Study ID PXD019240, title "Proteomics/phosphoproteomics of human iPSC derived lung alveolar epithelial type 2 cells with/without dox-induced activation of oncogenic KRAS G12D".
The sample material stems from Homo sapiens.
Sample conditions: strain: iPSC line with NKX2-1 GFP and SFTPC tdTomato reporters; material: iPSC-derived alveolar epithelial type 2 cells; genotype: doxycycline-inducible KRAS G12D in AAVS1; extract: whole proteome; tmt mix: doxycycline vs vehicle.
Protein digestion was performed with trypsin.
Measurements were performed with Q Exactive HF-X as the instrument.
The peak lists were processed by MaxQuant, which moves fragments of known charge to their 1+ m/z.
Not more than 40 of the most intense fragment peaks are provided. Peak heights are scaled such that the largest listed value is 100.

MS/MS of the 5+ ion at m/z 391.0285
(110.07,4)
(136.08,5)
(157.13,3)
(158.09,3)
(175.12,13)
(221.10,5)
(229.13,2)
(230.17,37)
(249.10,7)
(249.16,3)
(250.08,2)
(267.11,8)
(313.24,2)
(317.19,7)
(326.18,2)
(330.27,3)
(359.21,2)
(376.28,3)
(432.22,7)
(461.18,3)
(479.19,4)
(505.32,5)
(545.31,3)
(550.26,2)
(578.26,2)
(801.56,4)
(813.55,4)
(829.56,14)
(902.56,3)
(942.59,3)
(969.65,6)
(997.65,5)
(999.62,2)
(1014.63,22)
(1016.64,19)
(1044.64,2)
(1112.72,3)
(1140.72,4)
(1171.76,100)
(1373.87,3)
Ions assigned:
- y1 +R, 175.12
- y3 +AA, 317.19
- y4 +D, 432.22
- y5 +I, 545.31
- y6 +K(tmt), 902.56
- y8 +NK(tmt), 1373.87
- b2 +EH, 267.11
- b4 +PD, 479.19
- b5 +V, 578.26
- y1-NH3, 158.09
- y2-NH3, 229.13
- b2-H2O, 249.10
- b4-H2O, 461.18
- a5, 550.26
- internal-PDVNK(tmt)K(tmt), 1140.72
- imm(H), 110.07
- tag ion, 230.17
ID: EHPDVNK(tmt)K(tmt)IDAAR
Confidence: firm, 99%
Modifications: a TMT 6/10/11-plex tag on K7 and a TMT 6/10/11-plex tag on K8
Chemical formula: C79[13C]8H145N23[15N]2O25
Calculated mass: 1950.1053 Da
Intensity explained: 34%
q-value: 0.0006
From protein: E3 ubiquitin-protein ligase UBR4 (UBR4, Q5T4S7)
Protein positions: 4773-4785
Organism: Homo sapiens